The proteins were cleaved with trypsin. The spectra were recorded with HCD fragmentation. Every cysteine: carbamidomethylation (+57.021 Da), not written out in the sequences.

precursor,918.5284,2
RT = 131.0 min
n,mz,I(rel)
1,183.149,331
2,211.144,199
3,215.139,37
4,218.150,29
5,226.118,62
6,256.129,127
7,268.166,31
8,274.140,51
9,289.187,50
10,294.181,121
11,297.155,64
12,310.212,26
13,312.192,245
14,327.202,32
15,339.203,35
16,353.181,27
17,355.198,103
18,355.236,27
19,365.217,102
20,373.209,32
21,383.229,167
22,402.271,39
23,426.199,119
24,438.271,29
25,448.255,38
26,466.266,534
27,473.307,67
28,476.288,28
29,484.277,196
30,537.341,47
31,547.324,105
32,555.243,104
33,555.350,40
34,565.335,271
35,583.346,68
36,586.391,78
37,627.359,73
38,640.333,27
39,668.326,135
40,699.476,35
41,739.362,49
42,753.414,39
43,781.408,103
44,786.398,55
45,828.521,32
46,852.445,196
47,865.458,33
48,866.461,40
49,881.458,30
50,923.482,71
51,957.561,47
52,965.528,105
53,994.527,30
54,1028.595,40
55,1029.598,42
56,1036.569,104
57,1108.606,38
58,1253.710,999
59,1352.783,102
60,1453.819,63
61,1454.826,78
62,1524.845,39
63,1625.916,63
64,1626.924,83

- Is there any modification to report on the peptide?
  Negative.

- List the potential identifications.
  PITATVPQAEELLALAAK
How sure: 99%

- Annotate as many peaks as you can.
  y2 +AK	218.150
y3 +A	289.187
y4 +L	402.271
y5 +A	473.307
y6 +L	586.391
y7 +L	699.476
y8 +E	828.521
y9 +E	957.561
y10 +A	1028.595
y12 +PQ	1253.710
y12 2+	627.359
y13 +V	1352.783
y14 +T	1453.819
y16 +TA	1625.916
b2 +PI	211.144
b3 +T	312.192
b4 +A	383.229
b5 +T	484.277
b6 +V	583.346
b3-H2O	294.181
b4-H2O	365.217
b5-H2O	466.266
b6-H2O	565.335
a2	183.149
a4	355.236
a6	555.350
internal IT	215.139
internal PQ	226.118
internal TAT-H2O	256.129
internal TAT	274.140
internal PQA	297.155
internal ALAA	327.202
internal TATV	373.209
internal PQAE	426.199
internal PQAEE	555.243
internal PQAEEL	668.326
y10 iso1	1029.598
y14 iso1	1454.826
y16 iso1	1626.924

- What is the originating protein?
  Oxidoreductase family protein (Bd1496, Q6MMX6, Bdellovibrio bacteriovorus), residues 95 to 112.

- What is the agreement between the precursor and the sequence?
  The m/z should be 918.5275 in theory, so the error is +1.0 ppm.